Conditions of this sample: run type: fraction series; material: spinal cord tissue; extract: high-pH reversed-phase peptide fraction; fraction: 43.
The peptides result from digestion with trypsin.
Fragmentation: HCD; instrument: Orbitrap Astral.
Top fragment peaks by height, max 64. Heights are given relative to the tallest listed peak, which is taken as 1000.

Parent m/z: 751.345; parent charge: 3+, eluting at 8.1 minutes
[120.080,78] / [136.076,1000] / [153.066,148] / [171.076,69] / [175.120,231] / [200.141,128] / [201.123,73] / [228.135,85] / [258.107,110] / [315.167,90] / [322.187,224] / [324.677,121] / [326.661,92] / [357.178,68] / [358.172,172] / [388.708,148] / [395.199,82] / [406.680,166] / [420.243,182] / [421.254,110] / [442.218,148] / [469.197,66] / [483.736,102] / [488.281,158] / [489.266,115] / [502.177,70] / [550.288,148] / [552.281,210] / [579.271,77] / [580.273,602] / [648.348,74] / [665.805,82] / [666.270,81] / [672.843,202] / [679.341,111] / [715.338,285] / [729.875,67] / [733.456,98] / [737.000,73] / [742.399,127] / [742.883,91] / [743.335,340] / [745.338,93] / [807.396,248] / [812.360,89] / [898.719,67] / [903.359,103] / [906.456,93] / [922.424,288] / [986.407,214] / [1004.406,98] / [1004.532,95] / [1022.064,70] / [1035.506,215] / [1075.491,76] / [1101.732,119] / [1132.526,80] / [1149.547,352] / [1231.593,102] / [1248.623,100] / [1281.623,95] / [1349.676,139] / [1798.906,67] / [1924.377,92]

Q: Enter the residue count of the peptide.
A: Number of residues: 15.

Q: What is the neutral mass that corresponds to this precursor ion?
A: The expression (m/z − 1.00728) × 3 evaluates to 2251.013 Da.

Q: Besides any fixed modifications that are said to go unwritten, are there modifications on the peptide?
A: Yes, it is modified: a TMTpro tag on the N-terminus, carbamidomethylation on C2 and carbamidomethylation on C4.

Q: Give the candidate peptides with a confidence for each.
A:
#1 (tmtpro)-DC(cam)YC(cam)TVNLDQEEVFR (prob. 99%)

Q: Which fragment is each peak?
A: y1 = 175.120, y2 = 322.187, y3 = 421.254, y4 = 550.288, y5 = 679.341, y6 = 807.396, y7 = 922.424, y8 = 1035.506, y9 = 1149.547, y10 = 1248.623, y11 = 1349.676, b1 = 420.243, b2 = 580.273, b3 = 743.335, b4 = 903.359, b5 = 1004.406, y6-H2O++ = 395.199, y9-NH3 = 1132.526, y10-NH3 = 1231.593, b5-H2O = 986.407, a2 = 552.281, a3 = 715.338, parent-H2O+++ = 745.338, internal-TV = 201.123, internal-NL = 228.135, internal-QE = 258.107, internal-TVN = 315.167, internal-LDQ = 357.178, internal-DQEE = 502.177, F immonium = 120.080, Y immonium = 136.076

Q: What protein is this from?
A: Ras GTPase-activating protein 3 (RASA3, Q14644), residues 35 to 49.

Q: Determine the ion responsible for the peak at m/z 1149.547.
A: m/z 1149.547 is assigned as y9, that is, the last 9 residues (NLDQEEVFR), charge 1+.

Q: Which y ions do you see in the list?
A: y1, y2, y3, y4, y5, y6, y7, y8, y9, y10 and y11.

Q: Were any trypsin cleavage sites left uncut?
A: No.